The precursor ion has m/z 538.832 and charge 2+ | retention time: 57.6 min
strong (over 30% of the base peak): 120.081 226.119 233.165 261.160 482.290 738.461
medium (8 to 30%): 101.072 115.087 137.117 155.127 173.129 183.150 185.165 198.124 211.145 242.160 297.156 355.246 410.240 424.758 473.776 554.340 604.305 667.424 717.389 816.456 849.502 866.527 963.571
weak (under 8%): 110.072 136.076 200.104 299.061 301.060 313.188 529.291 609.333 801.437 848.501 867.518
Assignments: 101.072 is immonium Q, 137.117 is y1-H2O, 155.127 is y1, 183.150 is a2, 198.124 is internal PQ-CO, 200.104 is internal QA, 211.145 is b2, 226.119 is internal PQ, 242.160 is y2, 297.156 is internal PQA, 313.188 is internal QAI, 355.246 is y3, 410.240 is b4, 424.758 is y8-H2O(2+), 473.776 is y9-NH3(2+), 482.290 is y9(2+), 554.340 is y5, 609.333 is internal PQAIAQ, 667.424 is y6, 738.461 is y7, 849.502 is y8-NH3, 866.527 is y8, 963.571 is y9
Peptide candidates:
1. IPQAIAQLSK(+8.01) | 99%
From protein: NADH dehydrogenase [ubiquinone] 1 alpha subcomplex subunit 9, mitochondrial (NDUFA9, Q16795)
Position in protein: 148-157
Protein's organism: Homo sapiens
Observed mass: 1075.649 Da
Order not shown by the fragments: A6-Q7

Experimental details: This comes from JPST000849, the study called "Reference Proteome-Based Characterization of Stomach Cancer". Taxonomy: Homo sapiens. The enzyme used for digestion was trypsin. Instrument and fragmentation method: Q Exactive, HCD.